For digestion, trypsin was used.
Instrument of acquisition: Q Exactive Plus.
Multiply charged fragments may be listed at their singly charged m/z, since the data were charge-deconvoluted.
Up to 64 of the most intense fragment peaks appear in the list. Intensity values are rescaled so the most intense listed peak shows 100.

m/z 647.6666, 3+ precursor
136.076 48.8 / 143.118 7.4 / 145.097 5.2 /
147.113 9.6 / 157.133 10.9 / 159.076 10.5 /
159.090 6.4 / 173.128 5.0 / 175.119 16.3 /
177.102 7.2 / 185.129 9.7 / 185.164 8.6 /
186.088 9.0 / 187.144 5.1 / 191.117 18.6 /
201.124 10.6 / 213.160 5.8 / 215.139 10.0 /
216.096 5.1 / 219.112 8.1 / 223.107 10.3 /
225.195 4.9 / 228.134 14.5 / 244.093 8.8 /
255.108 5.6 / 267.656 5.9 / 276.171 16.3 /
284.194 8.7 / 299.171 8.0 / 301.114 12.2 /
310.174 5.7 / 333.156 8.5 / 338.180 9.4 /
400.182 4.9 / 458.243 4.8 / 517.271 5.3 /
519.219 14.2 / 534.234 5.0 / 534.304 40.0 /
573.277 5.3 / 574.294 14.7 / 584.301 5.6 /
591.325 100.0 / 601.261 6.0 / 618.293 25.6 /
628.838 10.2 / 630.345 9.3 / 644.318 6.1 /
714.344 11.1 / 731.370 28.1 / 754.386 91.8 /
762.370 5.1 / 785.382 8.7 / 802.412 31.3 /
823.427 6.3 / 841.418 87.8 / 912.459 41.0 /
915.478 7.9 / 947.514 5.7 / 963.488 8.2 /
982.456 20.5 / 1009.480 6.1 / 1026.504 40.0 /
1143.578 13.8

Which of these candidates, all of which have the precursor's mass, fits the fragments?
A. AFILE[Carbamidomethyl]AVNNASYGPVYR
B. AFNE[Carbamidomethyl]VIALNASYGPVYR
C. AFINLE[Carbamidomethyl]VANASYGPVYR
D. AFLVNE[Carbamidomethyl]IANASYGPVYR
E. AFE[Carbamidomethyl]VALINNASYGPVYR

Answer B: AFNE[Carbamidomethyl]VIALNASYGPVYR.

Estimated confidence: strong
Assigned peaks: y1 +R (175.119), y2 +Y (338.180), y4 +PV (534.304), y4²⁺ (267.656), y5 +G (591.325), y6 +Y (754.386), y7 +S (841.418), y8 +A (912.459), y9 +N (1026.504), b2 +AF (219.112), b3 +N (333.156), b4 +E[Carbamidomethyl] (519.219), b5 +V (618.293), b6 +I (731.370), b7 +A (802.412), y4-NH3 (517.271), y5-NH3 (574.294), y9-NH3 (1009.480), b5-NH3 (601.261), b6-NH3 (714.344), b7-NH3 (785.382), a2 (191.117), int. IA-CO (157.133), int. AS (159.076), int. IA (185.129), int. VI-CO (185.164), int. NA (186.088), int. VI (213.160), int. LN (228.134), int. ALN (299.171), int. NE[Carbamidomethyl] (301.114), int. NE[Carbamidomethyl]V (400.182), imm. Y (136.076)